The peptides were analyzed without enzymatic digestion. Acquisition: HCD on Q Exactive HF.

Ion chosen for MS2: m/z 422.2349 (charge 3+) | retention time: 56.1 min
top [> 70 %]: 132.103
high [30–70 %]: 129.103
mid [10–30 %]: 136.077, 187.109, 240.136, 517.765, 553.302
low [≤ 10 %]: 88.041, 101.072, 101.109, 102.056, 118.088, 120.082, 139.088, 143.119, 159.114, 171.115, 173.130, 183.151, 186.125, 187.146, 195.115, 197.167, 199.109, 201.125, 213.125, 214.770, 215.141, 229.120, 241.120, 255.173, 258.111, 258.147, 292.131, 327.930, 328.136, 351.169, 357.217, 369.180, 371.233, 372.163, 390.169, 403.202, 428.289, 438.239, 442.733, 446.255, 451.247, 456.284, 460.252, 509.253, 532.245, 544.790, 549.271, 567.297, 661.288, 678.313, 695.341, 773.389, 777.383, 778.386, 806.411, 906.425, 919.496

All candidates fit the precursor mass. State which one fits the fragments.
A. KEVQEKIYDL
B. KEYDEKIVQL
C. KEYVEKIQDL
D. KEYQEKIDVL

D fits best.

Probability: 99%
Interpreted peaks: y1 at 132.103 | b2 at 258.147 | b4 at 549.271 | b5 at 678.313 | b6 at 806.411 | b7 at 919.496 | b7(2+) at 460.252 | b8(2+) at 517.765 | b9(2+) at 567.297 | b2-H2O at 240.136 | b2-NH3 at 241.120 | b3-H2O at 403.202 | b4-NH3 at 532.245 | b5-NH3 at 661.288 | b7-H2O(2+) at 451.247 | b8-NH3(2+) at 509.253 | a1 at 101.109 | int ID-CO at 201.125 | int ID at 229.120 | int QE at 258.111 | int YQ at 292.131 | int KID at 357.217 | int EKI at 371.233 | int KIDV at 456.284 | imm. D at 88.041 | imm. Q at 101.072 | imm. E at 102.056 | imm. Y at 136.077